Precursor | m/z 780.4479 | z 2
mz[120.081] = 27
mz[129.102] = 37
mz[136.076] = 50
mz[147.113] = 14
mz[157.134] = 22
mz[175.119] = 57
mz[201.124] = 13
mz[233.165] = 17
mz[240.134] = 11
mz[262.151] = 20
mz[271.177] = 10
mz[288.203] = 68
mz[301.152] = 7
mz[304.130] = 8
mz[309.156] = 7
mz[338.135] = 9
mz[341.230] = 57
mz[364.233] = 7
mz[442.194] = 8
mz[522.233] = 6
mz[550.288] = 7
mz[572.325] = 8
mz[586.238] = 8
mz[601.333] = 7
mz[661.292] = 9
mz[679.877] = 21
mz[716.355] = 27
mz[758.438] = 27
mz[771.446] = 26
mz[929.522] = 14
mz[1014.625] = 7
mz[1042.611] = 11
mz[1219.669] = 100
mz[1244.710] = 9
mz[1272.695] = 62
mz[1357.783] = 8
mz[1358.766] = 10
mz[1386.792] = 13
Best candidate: ALRPGTAYVLTELR
Match confidence: 90%
Explained intensity: 62%
Bonds covered: 6 of 13
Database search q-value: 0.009
From protein: CST complex subunit CTC1 (CTC1, Q2NKJ3)
Protein's organism: Homo sapiens
Residues the ladder does not order: A1-R3, P4-V9
Fragment matches: 136.076 -> Y immonium | 157.134 -> a2 | 175.119 -> y1 | 271.177 -> y2-NH3 | 288.203 -> y2 | 341.230 -> b3 | 572.325 -> b11++ | 601.333 -> y11-H2O++ | 679.877 -> y12-NH3++ | 771.446 -> precursor-H2O++ | 929.522 -> b9 | 1042.611 -> b10 | 1219.669 -> y11 | 1272.695 -> b12

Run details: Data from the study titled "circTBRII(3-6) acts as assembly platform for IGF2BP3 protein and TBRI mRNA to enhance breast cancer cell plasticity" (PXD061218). Organism: Homo sapiens. Recorded for this sample: strain: MDA-MB-231; material: cell lysate; extract: RNA pull-down with biotinylated antisense probe, on-bead tryptic digest. Digest: trypsin. Instrument: Orbitrap Exploris 480 (fragmentation by HCD).